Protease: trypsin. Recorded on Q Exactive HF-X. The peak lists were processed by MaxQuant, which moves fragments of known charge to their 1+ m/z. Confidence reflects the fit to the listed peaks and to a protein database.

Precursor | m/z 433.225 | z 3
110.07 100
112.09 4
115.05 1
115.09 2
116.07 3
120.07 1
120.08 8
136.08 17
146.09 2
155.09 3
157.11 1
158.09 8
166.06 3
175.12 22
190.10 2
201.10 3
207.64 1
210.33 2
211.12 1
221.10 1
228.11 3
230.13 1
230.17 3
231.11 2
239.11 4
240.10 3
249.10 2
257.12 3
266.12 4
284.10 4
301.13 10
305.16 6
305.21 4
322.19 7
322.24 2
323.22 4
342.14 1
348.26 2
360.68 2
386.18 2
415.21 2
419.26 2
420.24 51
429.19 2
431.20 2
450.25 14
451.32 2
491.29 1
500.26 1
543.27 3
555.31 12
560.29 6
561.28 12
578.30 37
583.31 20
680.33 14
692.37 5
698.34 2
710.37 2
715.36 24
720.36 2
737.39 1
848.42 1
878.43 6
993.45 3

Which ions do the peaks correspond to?
y_1 at 175.12, y_2 at 322.19, y_3 at 450.25, y_4 at 578.30, y_5 at 715.36, y_6 at 878.43, b_1 at 420.24, b_2 at 583.31, b_3 at 720.36, b_3++ at 360.68, b_4 at 848.42, y_1-H2O at 157.11, y_1-NH3 at 158.09, y_2-NH3 at 305.16, y_4-H2O at 560.29, y_4-NH3 at 561.28, y_5-NH3 at 698.34, y_6-NH3++ at 431.20, a_2 at 555.31, a_3 at 692.37, int QQ at 257.12, int HQ at 266.12, int YH at 301.13, int YHQ at 429.19, imm(H) at 110.07, imm(R-NH3) at 112.09, imm(F) at 120.08, imm(Y) at 136.08, whole tag at 305.21

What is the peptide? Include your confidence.
(+304.21)-DYHQQFR
Assignment confidence: high